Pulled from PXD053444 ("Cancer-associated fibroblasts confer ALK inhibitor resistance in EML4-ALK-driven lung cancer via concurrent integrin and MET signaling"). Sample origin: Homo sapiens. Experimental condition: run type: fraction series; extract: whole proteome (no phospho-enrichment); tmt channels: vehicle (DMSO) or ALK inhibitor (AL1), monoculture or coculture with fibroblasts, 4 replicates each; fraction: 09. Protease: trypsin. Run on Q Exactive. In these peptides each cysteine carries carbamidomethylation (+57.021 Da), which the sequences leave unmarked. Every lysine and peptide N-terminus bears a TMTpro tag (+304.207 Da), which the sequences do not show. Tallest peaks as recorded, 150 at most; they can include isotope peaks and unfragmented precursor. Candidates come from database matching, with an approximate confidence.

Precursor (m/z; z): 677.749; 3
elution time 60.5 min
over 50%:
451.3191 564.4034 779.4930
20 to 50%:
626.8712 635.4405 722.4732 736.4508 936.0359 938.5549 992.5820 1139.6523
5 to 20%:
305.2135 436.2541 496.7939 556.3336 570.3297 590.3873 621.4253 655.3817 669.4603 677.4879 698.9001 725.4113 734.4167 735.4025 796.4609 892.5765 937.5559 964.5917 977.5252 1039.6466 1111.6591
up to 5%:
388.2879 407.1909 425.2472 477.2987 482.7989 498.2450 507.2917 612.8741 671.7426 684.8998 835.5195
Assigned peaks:
- y(1) +K, 451.3191
- y(2) +L, 564.4034
- y(3) +A, 635.4405
- y(4) +S, 722.4732
- y(5) +G, 779.4930
- y(6) +L, 892.5765
- y(7) +F, 1039.6466
- b(4), 796.4609
- b(6) +PV, 992.5820
- b(6)++, 496.7939
- b(7) +F, 1139.6523
- b(7)++, 570.3297
- b(8)++ +L, 626.8712
- b(9)++ +G, 655.3817
- b(10)++ +S, 698.9001
- b(11)++ +A, 734.4167
- b(11)-H2O++, 725.4113
- a(6), 964.5917
- a(7), 1111.6591
- prec-H2O+++, 671.7426
- whole tag, 305.2135
Interpretation: RSFTPVFLGSALK (99%)
Modifications: only the fixed ones | Molecular formula: C83[13C]14H157N19[15N]4O23 | Monoisotopic mass: 2030.2174 Da | Intensity explained: 73% | Bonds covered: 8 of 12 | Source protein: Elongation factor G, mitochondrial (GFM1, Q96RP9) | Protein's organism: Homo sapiens | Observed mass: 2030.225 Da | Stretches of unproven order: R1-T4, P5-V6